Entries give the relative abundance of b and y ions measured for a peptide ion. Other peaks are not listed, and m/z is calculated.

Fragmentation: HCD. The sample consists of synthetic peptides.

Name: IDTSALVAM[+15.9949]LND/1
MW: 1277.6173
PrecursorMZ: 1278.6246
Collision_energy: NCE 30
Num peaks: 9
330.166 9 b3
361.172 25 y3
488.235 100 b5
508.207 15 y4
579.244 19 y5
601.319 45 b6
700.388 29 b7
771.425 25 b8
918.460 11 b9

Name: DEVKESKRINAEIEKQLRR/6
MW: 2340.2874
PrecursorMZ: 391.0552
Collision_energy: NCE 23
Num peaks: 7
245.077 75 b2
314.866 50 y7+++
350.732 75 y5++
415.254 100 y6++
467.244 25 b12+++
471.796 75 y7++
601.283 25 b5

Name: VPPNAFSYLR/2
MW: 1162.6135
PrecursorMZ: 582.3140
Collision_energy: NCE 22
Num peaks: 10
175.119 1 y1
197.128 22 b2
479.261 2 b5
484.253 16 y8++
532.780 100 y9++
685.367 2 y5
756.404 1 y6
870.447 1 y7
967.500 48 y8
1064.552 2 y9

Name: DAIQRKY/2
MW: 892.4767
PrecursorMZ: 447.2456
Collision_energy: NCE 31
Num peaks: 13
182.081 8 y1
187.071 25 b2
297.672 3 y4++
300.155 2 b3
310.176 5 y2
354.214 36 y5++
389.732 20 y6++
466.277 19 y3
584.315 4 b5
594.336 100 y4
707.420 53 y5
712.410 6 b6
778.457 3 y6

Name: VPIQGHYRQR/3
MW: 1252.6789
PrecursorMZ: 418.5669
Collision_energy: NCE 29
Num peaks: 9
175.119 5 y1
197.128 3 b2
303.178 2 y2
380.204 4 y5++
408.715 19 y6++
472.744 94 y7++
529.286 98 y8++
577.812 100 y9++
816.422 1 y6

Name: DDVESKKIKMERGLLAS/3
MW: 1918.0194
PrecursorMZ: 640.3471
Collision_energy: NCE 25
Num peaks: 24
106.050 60 y1
177.087 43 y2
231.061 37 b2
290.171 6 y3
330.130 29 b3
458.243 6 b8++
459.172 11 b4
502.781 14 y9++
522.290 43 b9++
559.324 9 y10++
623.371 17 y11++
687.419 17 y12++
730.382 6 b12++
730.935 57 y13++
745.420 11 y7
795.456 100 y14++
802.394 6 b7
815.435 23 b14++
844.990 37 y15++
871.977 77 b15++
876.461 20 y8
907.496 77 b16++
915.478 9 b8
1004.556 9 y9

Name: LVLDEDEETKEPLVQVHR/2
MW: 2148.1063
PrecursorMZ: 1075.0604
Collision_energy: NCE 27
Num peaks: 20
175.119 32 y1
213.160 16 b2
312.178 17 y2
411.246 10 y3
539.305 26 y4
638.373 18 y5
790.407 15 y13++
848.510 100 y7
854.929 36 y14++
943.425 19 b8
968.984 36 y16++
977.553 53 y8
1044.473 12 b9
1105.648 27 y9
1172.568 11 b10
1206.695 25 y10
1301.611 43 b11
1335.738 15 y11
1464.781 10 y12
1975.002 14 b17

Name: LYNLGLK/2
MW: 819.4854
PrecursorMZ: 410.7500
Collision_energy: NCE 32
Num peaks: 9
147.113 21 y1
260.197 16 y2
277.155 11 b2
317.218 48 y3
391.198 9 b3
430.302 37 y4
544.345 88 y5
561.303 3 b5
707.409 100 y6

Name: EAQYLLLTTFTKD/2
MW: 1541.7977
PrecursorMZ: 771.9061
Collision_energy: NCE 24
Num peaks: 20
201.087 5 b2
262.140 25 y2
329.146 42 b3
363.187 18 y3
492.209 25 b4
510.256 25 y4
605.293 34 b5
611.304 38 y5
671.866 12 y11++
705.387 5 b12++
712.351 80 y6
718.377 30 b6
825.435 100 y7
831.461 18 b7
932.509 7 b8
938.519 97 y8
1033.556 5 b9
1051.603 66 y9
1214.667 60 y10
1342.725 10 y11